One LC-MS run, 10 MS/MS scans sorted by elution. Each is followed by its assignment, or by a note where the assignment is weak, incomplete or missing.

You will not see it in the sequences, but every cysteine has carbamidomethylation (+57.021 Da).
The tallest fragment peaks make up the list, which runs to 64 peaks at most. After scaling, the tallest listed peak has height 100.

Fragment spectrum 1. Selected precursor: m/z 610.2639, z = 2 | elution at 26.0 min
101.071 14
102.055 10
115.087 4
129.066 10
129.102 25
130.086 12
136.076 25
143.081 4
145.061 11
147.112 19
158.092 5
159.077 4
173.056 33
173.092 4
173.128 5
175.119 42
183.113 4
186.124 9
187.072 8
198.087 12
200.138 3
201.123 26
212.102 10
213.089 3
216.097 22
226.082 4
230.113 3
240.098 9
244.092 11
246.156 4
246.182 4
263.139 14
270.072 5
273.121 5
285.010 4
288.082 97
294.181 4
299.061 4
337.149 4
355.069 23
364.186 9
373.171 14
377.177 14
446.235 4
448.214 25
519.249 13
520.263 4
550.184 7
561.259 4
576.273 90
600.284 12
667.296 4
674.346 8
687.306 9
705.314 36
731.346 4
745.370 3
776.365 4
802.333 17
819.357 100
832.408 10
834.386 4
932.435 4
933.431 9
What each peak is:
175.119: y1
377.177: y3
448.214: y4
519.249: y5
576.273: y6
705.314: y7
819.357: y8
932.435: y9
173.056: b2
288.082: b3
158.092: y1-NH3
273.121: y2-NH3
687.306: y7-H2O
802.333: y8-NH3
270.072: b3-H2O
145.061: a2
101.071: internal GA-CO
115.087: internal AA-CO
129.066: internal GA
143.081: internal AA
159.077: internal AS
187.072: internal EG
212.102: internal AAS-H2O
216.097: internal NE-CO
226.082: internal NE-H2O
230.113: internal AAS
244.092: internal NE
102.055: imm. E
Peptide matches:
1. DGDINEGAASDR: 0.99
Molecular formula: C46H74N16O23; Protein match: Crossover junction endonuclease MUS81-like HHH domain-containing protein (D9Q98_005442, A0A9D4TM90)

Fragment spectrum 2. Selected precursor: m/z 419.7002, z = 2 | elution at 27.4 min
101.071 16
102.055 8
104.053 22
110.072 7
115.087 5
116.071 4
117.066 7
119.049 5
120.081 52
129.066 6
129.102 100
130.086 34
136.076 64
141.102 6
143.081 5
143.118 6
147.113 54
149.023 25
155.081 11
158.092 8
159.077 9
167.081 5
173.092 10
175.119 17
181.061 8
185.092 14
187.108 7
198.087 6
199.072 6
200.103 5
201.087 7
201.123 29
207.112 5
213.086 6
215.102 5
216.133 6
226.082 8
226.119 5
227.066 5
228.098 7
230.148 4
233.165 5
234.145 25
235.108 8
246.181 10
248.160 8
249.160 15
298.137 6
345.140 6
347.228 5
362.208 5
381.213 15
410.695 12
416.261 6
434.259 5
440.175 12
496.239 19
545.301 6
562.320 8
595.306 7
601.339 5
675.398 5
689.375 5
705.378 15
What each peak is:
147.113: y1
234.145: y2
381.213: y3
496.239: y4
595.306: y5
129.102: y1-H2O
130.086: y1-NH3
216.133: y2-H2O
226.082: b2-H2O
227.066: b2-NH3
440.175: b4-H2O
101.071: a1
410.695: p-H2O^2+
120.081: imm. F
Peptide matches:
1. QDVDFSK: 0.95
Molecular formula: C36H55N9O14; Protein match: 6-phosphogluconolactonase (D9Q98_002263, A0A9D4TVY2)

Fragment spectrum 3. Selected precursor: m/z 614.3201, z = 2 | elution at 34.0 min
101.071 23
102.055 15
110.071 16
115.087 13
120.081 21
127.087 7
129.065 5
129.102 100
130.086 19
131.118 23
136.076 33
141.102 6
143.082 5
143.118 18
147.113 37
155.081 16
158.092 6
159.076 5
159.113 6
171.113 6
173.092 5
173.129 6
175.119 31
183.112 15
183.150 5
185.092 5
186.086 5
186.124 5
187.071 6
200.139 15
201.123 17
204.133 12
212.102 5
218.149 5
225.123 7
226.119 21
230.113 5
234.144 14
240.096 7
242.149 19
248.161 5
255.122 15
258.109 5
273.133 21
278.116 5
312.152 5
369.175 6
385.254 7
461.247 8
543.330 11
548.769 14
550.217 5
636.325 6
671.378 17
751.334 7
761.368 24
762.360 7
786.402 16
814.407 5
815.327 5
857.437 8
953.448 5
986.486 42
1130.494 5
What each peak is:
175.119: y1
385.254: y3
543.330: y5
671.378: y6
786.402: y7
857.437: y8
986.486: y9
242.149: b2
158.092: y1-NH3
548.769: y10-H2O^2+
225.123: b2-NH3
101.071: imm. Q
102.055: imm. E
Peptide matches:
1. IQEADQSAPLR: 0.98
Molecular formula: C51H86N16O19; Protein match: Prolyl endopeptidase (D9Q98_008705, A0A9D4YUH2)

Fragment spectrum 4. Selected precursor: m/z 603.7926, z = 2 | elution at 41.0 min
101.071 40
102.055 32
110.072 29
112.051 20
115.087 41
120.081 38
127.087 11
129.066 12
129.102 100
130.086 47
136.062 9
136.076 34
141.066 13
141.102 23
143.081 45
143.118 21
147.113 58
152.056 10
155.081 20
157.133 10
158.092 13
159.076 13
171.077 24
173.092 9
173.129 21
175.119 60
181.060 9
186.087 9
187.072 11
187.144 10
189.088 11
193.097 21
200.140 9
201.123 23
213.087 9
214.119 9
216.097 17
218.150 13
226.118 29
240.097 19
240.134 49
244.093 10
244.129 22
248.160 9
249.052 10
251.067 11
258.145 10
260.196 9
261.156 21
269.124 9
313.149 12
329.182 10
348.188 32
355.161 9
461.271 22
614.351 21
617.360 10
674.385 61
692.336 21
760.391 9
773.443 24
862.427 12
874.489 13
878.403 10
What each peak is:
147.113: y1
218.150: y2
692.336: y7
878.403: y9
258.145: b3
329.182: b4
129.102: y1-H2O
130.086: y1-NH3
200.140: y2-H2O
201.123: y2-NH3
240.134: b3-H2O
Peptide matches:
1. GSLADAAANAM[Oxidation]AK: 0.80
2. other: 0.20

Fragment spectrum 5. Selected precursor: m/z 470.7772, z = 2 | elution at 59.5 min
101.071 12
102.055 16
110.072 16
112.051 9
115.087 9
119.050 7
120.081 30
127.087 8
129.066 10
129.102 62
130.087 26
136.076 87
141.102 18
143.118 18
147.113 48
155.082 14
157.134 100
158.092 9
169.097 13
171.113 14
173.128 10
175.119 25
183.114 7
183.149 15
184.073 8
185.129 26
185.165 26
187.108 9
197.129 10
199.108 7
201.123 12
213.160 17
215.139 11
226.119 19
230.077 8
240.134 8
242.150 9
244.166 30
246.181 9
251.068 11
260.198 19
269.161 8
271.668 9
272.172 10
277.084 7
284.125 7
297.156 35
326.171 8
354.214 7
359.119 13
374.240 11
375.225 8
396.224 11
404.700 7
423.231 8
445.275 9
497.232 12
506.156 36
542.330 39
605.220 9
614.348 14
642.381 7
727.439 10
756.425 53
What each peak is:
147.113: y1
260.198: y2
375.225: y3
642.381: y6
756.425: y8
185.129: b2
242.150: b3
129.102: y1-H2O
130.087: y1-NH3
157.134: a2
326.171: internal PID
Peptide matches:
1. ALGGGPIDIK: 0.90
Molecular formula: C42H73N11O13; Protein match: J domain-containing protein (D9Q98_005338, A0A9D4TLW4)

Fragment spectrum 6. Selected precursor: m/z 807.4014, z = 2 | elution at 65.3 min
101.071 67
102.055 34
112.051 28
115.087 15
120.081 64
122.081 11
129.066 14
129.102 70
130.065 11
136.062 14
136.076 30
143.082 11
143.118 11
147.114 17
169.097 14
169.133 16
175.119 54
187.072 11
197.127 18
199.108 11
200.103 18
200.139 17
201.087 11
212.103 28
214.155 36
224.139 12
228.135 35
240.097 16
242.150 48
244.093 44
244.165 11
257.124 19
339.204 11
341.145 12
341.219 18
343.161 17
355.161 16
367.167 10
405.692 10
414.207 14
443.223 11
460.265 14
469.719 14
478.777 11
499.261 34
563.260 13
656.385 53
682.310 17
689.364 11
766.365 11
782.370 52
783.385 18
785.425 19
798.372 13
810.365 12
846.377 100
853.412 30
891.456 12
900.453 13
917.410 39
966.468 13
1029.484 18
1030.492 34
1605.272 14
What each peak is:
175.119: y1
563.260: y5
846.377: y8
917.410: y9
1030.492: y10
242.150: b2
341.219: b3
499.261: y5-CH4SO
853.412: y9-CH4SO
224.139: b2-H2O
101.071: a1
214.155: a2
244.093: internal ADG
341.145: internal PADG
343.161: internal VQD
355.161: internal APAD
Peptide matches:
1. QLVQDLAPADGSM[Oxidation]PR: 0.85
2. other: 0.15
Molecular formula: C67H112N20O24S; Protein match: UBA domain-containing protein (D9Q98_000313, A0A9D4TY43)
Apparently also in the isolation window: APEQQQQQQAQQEDEPVWVR [z=3] - b2 169.097, y3 460.265, y5 656.385, y6 785.425, y7 900.453

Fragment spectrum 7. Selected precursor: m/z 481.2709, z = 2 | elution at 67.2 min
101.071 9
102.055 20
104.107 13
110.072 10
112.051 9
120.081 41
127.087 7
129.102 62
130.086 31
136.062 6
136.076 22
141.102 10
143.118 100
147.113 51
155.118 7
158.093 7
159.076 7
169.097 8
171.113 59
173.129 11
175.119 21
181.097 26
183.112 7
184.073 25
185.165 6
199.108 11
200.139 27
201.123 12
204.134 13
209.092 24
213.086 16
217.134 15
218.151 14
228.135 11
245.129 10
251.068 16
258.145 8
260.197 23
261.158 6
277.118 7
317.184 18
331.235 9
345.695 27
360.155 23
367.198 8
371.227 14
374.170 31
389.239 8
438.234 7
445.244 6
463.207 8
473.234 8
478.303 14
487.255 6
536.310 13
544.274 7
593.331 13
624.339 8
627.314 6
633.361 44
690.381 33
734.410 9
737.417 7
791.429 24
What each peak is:
147.113: y1
218.151: y2
331.235: y3
478.303: y4
593.331: y5
690.381: y6
345.695: y6^2+
791.429: y7
171.113: b2
129.102: y1-H2O
130.086: y1-NH3
200.139: y2-H2O
201.123: y2-NH3
143.118: a2
360.155: internal PDF
544.274: internal PDFLA
120.081: imm. F
Peptide matches:
1. AVTPDFLAK: 0.99
Molecular formula: C45H72N10O13; Protein match: Uncharacterized protein (D9Q98_001892, A0A9D4TV94)

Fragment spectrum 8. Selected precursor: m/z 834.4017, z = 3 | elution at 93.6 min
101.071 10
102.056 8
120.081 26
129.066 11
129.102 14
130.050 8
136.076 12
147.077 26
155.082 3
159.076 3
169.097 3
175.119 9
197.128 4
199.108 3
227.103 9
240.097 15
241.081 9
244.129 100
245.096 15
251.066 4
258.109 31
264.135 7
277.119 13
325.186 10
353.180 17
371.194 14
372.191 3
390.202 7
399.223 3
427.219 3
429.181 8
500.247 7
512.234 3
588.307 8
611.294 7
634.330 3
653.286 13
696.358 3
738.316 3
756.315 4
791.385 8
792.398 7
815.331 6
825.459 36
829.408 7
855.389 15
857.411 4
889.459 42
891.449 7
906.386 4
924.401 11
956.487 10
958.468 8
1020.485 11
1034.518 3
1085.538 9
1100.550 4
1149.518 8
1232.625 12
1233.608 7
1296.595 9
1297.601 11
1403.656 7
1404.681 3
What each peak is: none made
Peptide matches: none found

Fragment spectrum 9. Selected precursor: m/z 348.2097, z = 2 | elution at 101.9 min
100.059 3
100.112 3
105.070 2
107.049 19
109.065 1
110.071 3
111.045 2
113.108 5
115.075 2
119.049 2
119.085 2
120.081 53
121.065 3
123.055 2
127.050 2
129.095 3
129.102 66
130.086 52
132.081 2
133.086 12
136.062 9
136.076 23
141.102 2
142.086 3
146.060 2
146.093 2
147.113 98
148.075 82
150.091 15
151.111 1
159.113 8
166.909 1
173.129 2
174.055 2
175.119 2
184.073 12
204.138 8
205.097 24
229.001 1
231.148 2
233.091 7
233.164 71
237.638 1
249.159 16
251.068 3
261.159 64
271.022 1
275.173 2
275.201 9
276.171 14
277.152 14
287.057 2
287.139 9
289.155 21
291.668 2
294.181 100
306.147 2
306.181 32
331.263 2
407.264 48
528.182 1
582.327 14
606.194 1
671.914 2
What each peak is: none made
Peptide matches: unknown

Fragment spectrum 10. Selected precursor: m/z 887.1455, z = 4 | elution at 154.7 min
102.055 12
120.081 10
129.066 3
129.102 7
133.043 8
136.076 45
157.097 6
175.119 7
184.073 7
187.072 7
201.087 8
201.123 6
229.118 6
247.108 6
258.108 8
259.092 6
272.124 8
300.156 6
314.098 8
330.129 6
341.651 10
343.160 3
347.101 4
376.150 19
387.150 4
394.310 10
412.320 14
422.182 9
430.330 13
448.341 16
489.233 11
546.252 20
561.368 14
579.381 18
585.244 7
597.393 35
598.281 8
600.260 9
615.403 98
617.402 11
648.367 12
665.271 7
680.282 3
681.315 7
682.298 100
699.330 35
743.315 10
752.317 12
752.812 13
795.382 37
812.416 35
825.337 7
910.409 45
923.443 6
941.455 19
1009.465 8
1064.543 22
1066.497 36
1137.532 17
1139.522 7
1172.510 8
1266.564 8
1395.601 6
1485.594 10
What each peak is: none made
Peptide matches: unknown

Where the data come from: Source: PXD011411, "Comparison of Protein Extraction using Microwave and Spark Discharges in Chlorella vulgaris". Source species: Chlorella vulgaris. The study compares protein extraction from the green alga Chlorella vulgaris by classical microwave treatment and by a self-developed spark discharge (plasma), and looks at protein modifications to judge which method is gentler. Proteins were recovered from the supernatant and the pellet, processed either directly after treatment or after 2 h incubation on ice. The digestion used trypsin. Fragment spectra were generated by HCD and measured on Q Exactive.